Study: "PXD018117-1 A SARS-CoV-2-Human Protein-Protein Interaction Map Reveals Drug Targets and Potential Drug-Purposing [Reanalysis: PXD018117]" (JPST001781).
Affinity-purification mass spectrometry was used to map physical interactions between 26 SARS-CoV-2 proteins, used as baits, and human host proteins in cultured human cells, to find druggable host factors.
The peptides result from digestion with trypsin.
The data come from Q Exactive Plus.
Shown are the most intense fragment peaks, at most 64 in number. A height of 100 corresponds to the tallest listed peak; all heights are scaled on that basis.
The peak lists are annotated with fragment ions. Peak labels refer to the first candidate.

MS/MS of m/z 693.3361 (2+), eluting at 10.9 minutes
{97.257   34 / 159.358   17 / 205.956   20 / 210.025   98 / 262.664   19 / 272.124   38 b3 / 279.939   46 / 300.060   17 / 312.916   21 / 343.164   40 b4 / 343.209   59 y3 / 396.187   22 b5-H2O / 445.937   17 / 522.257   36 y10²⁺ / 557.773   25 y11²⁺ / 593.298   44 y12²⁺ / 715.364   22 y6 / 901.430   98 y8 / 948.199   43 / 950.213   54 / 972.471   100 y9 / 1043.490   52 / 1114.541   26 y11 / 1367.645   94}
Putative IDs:
  EAAAAAGEKEDAPR: confident
PTMs: none
Formula: C56H92N18O23
Calculated mass: 1384.6583 Da
Matched intensity: 49%
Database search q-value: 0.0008
Neutral mass: 1384.658 Da
Order not fixed by the main ion series: E1-A2, G7-E8, K9-D11, A12-R14